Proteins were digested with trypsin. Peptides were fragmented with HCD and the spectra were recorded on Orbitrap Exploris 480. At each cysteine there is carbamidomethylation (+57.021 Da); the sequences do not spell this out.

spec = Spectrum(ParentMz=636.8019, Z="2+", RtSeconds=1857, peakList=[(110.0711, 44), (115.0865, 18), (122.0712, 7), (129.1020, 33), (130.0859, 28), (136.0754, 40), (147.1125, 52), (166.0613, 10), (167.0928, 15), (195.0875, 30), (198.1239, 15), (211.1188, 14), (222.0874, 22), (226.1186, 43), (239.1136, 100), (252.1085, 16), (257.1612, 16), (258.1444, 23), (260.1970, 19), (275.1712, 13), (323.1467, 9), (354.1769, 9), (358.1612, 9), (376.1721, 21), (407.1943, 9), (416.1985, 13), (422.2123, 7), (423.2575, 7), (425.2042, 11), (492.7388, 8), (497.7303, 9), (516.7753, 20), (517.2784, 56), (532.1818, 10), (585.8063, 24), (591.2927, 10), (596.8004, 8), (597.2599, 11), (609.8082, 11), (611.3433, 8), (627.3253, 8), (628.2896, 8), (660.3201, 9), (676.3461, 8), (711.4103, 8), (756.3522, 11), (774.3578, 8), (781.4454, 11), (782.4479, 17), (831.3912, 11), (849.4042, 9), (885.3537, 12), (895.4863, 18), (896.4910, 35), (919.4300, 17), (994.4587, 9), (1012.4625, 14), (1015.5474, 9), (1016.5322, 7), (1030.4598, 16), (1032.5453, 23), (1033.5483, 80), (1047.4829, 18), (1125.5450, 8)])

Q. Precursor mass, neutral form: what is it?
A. Subtract 1.00728 from the m/z and multiply the result by 2: 1271.589 Da.

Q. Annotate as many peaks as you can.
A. 129.1020 [y1-H2O+], 130.0859 [y1-NH3+], 147.1125 [y1+], 198.1239 [a2+], 226.1186 [b2+], 257.1612 [y2-H2O+], 258.1444 [y2-NH3+], 275.1712 [y2+], 354.1769 [b3+], 532.1818 [internal QNEC], 597.2599 [b5+], 628.2896 [p-NH3++], 676.3461 [y5+], 885.3537 [b7+], 919.4300 [y7+], 1030.4598 [y8-NH3+], 1047.4829 [y8+]

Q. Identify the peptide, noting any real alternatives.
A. PQQNECQIQK
Estimated confidence: confident
Next best: none found

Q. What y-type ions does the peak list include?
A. y1, y2, y5, y7 and y8.

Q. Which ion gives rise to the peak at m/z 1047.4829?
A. The identity of the m/z 1047.4829 peak is y8+: the last 8 residues (QNECQIQK), charge 1+.

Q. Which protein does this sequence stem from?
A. Glycinin G1 (GY1, P04776, Glycine max), residues 26 to 35; number of other genes with the same peptide: 1.